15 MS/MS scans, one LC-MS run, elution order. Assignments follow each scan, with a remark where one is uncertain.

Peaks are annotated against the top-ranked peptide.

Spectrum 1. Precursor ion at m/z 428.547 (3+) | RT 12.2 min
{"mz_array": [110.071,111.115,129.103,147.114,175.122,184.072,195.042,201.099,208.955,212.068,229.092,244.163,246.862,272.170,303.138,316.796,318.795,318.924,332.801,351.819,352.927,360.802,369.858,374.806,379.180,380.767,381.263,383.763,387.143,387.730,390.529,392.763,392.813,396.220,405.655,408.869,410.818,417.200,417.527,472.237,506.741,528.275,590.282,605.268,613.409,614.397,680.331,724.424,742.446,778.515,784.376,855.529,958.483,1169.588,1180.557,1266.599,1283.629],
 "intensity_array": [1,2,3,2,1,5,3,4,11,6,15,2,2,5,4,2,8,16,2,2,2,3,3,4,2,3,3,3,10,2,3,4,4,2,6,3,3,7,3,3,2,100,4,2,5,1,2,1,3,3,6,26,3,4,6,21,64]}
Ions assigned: [(175.122, "y1"), (272.170, "y2"), (958.483, "y7"), (528.275, "y8^2+"), (1169.588, "y9"), (229.092, "b2"), (506.741, "b8^2+"), (212.068, "b2-NH3"), (201.099, "a2"), (1283.629, "precursor"), (784.376, "internal PTHYRE"), (110.071, "H immonium")]
Assignment: NNPTHYREPR, probability 0.65

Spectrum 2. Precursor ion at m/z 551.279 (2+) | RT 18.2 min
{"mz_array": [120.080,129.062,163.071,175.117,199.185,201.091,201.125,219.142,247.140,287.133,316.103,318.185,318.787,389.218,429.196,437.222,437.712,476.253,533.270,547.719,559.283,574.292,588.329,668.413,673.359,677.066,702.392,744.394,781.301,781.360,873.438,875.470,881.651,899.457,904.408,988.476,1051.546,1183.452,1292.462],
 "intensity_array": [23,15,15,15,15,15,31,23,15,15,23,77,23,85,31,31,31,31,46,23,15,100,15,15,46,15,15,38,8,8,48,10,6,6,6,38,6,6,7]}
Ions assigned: [(175.117, "y1"), (574.292, "y5"), (673.359, "y6"), (744.394, "y7"), (873.438, "y8"), (437.222, "y8^2+"), (429.196, "b4"), (201.125, "a2")]
Assignment: LDEAVEAAQR, probability 0.98

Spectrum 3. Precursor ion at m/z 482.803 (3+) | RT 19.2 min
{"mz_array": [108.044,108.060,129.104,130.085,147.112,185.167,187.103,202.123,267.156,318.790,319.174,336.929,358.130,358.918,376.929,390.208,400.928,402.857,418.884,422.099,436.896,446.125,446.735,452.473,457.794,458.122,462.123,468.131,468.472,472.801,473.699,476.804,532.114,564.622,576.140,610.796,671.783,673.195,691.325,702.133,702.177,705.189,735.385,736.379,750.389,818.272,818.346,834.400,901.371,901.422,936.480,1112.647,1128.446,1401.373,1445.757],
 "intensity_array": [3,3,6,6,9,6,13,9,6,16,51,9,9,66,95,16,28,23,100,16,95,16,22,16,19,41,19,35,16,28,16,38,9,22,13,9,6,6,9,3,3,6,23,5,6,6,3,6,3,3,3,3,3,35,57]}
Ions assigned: -
Assignment: unknown

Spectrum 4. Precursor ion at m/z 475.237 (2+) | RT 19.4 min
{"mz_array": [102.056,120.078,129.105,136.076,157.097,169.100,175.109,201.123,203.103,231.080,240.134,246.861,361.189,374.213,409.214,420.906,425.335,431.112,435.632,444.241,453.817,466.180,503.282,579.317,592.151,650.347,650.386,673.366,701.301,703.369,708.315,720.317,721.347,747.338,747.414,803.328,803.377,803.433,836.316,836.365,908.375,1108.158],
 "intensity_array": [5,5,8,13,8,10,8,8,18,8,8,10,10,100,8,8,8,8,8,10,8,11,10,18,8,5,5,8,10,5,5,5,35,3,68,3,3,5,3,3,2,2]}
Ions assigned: -
Assignment: unknown

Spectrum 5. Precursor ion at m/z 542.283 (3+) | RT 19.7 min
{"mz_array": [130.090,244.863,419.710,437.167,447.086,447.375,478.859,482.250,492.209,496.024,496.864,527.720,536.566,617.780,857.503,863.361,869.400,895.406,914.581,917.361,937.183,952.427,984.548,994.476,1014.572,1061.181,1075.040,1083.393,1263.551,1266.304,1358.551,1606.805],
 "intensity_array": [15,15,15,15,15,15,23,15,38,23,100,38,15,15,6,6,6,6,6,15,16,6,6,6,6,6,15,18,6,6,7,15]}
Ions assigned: -
Assignment: no confident match

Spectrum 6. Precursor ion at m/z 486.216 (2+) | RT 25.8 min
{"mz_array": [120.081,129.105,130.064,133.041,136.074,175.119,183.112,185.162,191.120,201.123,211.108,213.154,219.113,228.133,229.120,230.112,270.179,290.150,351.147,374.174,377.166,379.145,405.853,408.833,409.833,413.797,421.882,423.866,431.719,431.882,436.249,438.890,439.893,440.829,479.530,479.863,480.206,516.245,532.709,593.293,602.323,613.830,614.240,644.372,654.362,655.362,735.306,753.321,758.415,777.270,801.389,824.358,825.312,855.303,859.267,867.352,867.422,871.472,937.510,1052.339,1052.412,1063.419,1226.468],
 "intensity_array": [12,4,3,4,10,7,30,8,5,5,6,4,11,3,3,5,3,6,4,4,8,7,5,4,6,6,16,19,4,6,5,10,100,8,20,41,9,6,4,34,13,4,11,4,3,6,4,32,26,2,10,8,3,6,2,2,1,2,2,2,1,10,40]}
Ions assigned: [(593.293, "y5"), (753.321, "y6"), (377.166, "y6^2+"), (824.358, "y7"), (219.113, "b2"), (379.145, "b3"), (825.312, "b7"), (735.306, "y6-H2O"), (191.120, "a2"), (351.147, "a3"), (120.081, "F immonium")]
Assignment: FAC(+57.02)PFSDK, probability 0.55

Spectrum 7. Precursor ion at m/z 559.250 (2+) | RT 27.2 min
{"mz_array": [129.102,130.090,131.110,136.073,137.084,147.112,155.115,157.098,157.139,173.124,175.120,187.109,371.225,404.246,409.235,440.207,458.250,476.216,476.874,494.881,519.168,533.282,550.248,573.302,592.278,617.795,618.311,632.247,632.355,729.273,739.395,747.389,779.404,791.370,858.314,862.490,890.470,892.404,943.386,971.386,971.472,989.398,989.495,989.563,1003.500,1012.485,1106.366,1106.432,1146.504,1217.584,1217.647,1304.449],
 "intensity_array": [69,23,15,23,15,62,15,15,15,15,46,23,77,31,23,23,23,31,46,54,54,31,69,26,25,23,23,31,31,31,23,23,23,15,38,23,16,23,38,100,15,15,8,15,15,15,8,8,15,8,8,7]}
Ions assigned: -
Assignment: none found

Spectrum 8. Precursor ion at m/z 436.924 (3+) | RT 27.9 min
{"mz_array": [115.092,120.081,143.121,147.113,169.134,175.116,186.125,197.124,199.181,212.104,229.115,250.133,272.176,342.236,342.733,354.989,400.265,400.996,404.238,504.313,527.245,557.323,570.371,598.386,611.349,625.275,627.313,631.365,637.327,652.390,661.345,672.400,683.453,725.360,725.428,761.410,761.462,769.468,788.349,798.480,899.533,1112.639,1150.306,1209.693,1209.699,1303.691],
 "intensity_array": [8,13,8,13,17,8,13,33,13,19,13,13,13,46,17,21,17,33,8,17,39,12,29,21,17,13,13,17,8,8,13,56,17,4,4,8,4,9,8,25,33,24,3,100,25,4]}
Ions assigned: -
Assignment: no reliable match

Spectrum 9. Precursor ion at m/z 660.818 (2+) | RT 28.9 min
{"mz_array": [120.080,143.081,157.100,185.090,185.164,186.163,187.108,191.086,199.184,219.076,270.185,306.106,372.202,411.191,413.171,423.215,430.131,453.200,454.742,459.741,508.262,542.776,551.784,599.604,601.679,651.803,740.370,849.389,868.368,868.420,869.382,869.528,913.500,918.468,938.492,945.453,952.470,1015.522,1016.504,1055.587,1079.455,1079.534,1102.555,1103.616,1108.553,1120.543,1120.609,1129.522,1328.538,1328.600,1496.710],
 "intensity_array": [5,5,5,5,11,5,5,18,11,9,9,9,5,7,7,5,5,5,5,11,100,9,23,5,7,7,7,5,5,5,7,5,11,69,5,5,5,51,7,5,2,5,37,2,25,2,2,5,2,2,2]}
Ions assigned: -
Assignment: no reliable match

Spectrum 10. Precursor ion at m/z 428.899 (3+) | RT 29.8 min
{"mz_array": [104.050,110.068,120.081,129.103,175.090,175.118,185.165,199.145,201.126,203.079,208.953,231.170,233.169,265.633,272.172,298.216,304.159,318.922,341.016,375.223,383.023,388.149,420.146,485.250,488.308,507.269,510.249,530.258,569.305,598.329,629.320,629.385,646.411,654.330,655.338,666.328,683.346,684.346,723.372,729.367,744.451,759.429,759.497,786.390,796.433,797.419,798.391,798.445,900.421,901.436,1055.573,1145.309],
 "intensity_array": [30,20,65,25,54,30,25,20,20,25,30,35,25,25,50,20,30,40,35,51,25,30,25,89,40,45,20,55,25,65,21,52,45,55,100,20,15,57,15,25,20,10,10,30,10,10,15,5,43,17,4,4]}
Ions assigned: -
Assignment: no confident match

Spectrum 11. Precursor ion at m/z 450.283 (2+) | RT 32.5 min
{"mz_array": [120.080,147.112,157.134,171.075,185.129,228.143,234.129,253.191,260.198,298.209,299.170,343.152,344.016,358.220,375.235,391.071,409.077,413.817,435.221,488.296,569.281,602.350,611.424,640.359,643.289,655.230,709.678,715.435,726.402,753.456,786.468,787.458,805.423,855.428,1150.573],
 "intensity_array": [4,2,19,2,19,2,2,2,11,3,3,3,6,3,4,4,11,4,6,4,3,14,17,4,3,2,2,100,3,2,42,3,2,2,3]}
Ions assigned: [(147.112, "y1"), (260.198, "y2"), (602.350, "y5"), (715.435, "y6"), (358.220, "y6^2+"), (786.468, "y7"), (185.129, "b2"), (298.209, "b3"), (640.359, "b6"), (753.456, "b7"), (157.134, "a2"), (299.170, "internal AIN")]
Assignment: LAINVEIK, probability 0.75

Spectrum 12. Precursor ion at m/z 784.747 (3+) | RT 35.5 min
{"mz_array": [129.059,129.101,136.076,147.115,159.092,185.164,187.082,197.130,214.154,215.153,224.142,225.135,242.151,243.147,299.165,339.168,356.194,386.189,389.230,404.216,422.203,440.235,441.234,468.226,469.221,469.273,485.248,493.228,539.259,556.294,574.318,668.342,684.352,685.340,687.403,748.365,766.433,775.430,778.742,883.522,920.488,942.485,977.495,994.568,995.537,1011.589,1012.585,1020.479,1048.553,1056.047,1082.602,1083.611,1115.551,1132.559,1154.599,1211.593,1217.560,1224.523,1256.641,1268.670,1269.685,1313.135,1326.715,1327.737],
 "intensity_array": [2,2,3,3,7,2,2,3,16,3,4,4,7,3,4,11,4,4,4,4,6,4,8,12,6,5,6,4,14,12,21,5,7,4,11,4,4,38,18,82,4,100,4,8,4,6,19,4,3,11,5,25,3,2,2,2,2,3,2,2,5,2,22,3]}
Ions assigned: [(147.115, "y1"), (1020.479, "y9"), (942.485, "y17^2+"), (1056.047, "y19^2+"), (242.151, "b2"), (356.194, "b3"), (469.273, "b4"), (129.101, "y1-H2O"), (1115.551, "y10-H2O"), (224.142, "b2-H2O"), (339.168, "b3-NH3"), (214.154, "a2"), (778.742, "precursor-H2O^3+")]
Assignment: QLNLPPEIQVSLSDEKGDIEK, probability 0.25 or QLNLPPELQVSLSDEKGDIEK, probability 0.25
I/L variants: identical fragment masses.
Probable co-eluting peptide: QLGWAQPVIGLQEK (2+), giving y3 404.216, b4 485.248, y5 574.318, b6 684.352, y6 687.403, y8 883.522, y9 1011.589

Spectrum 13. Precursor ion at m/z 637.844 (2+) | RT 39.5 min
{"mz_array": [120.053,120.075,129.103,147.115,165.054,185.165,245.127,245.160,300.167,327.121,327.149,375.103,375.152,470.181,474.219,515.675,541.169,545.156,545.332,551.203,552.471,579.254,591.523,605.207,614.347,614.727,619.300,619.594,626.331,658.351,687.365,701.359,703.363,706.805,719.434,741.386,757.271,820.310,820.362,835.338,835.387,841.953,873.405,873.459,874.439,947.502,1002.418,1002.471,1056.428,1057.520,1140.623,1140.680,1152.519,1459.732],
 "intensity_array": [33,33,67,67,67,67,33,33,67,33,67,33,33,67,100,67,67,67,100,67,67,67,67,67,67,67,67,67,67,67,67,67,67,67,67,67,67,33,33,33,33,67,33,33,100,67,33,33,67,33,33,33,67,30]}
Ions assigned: -
Assignment: unidentified

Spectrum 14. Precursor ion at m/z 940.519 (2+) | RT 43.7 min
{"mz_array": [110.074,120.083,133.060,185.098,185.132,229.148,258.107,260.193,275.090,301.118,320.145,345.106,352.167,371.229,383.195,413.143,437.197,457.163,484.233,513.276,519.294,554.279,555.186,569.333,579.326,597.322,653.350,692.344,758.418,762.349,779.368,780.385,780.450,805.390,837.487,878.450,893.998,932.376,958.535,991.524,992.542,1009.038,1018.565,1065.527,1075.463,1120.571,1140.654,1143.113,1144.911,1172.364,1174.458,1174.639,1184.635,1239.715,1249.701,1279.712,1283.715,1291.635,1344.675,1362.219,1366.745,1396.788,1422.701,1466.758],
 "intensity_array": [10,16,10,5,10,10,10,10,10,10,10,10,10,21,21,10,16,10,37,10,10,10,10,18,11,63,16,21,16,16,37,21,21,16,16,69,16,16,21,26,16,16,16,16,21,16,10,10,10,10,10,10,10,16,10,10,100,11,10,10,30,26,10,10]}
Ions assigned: [(260.193, "y2"), (958.535, "y8"), (1283.715, "y11"), (1396.788, "y12"), (484.233, "b5"), (597.322, "b6"), (371.229, "y3-H2O"), (554.279, "internal PIDVE"), (653.350, "internal PIDVEV")]
Assignment: TPIGDLPIDVEVIEELK, probability 0.40

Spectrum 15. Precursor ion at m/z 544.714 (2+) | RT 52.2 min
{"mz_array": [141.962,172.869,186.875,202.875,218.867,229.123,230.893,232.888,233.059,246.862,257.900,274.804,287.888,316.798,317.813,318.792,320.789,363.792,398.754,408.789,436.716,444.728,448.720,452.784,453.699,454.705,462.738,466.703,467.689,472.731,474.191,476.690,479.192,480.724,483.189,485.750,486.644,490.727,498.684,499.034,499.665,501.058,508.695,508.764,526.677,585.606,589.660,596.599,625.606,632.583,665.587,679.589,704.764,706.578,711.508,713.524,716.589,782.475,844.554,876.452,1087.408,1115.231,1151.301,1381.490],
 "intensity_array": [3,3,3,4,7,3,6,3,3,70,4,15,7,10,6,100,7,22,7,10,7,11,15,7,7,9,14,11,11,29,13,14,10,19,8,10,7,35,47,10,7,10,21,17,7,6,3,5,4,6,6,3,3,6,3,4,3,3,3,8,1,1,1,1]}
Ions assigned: -
Assignment: none found

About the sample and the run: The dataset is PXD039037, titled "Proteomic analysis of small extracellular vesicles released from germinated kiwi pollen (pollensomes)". organism=Actinidia chinensis. Conditions of this sample: material: extracellular vesicles from pollen; treatment: germinated pollen; medium: germination medium (10% sucrose, boric acid, calcium nitrate). Digestion was done with trypsin. MS/MS acquired on TripleTOF 6600.